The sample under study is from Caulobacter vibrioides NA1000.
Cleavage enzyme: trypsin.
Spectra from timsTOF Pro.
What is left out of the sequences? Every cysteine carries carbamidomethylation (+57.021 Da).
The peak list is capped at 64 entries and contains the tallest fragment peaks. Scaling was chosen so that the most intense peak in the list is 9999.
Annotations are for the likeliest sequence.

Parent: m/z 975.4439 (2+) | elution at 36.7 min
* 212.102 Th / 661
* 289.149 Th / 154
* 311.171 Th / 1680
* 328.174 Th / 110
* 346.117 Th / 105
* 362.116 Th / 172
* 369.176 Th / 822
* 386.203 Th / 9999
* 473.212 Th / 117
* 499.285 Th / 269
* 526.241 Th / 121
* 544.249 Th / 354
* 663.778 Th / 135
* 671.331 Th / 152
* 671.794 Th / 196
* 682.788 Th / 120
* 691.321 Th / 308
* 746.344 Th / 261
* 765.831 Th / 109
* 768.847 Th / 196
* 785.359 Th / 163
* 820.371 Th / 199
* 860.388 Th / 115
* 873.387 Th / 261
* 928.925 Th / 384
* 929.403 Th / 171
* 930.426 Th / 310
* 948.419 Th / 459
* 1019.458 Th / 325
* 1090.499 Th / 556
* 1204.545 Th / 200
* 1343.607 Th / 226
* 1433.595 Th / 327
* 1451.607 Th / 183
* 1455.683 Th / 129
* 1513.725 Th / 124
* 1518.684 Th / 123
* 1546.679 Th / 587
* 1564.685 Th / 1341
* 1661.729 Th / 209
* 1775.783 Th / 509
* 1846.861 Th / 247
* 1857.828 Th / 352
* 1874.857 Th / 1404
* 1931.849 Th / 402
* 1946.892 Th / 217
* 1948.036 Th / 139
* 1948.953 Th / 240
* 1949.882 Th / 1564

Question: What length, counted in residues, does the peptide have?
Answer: Its length is 18 residues.

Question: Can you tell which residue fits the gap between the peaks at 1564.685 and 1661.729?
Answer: The separation is 97.044, consistent with proline (P) at residue mass 97.053.

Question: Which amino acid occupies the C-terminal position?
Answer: G, that is, glycine.

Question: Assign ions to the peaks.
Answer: 212.102 int. PN; 289.149 y(3); 311.171 int. PNV; 346.117 int. ANC; 369.176 y(4)-NH3; 386.203 y(4); 473.212 b(4); 499.285 y(5); 526.241 b(5)-H2O; 544.249 b(5); 682.788 b(12)(2+); 691.321 b(6); 746.344 y(7); 820.371 b(7); 860.388 y(8); 928.925 b(17)-H2O(2+); 929.403 b(17)-NH3(2+); 930.426 b(8)-H2O; 948.419 b(8); 1019.458 b(9); 1090.499 b(10); 1204.545 b(11); 1433.595 b(13)-H2O; 1451.607 b(13); 1546.679 b(14)-H2O; 1564.685 b(14); 1661.729 b(15); 1775.783 b(16); 1846.861 a(17); 1857.828 b(17)-NH3; 1874.857 b(17); 1949.882 p

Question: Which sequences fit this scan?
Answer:
1. SFHTAFEQAANCSIPNVG [99%]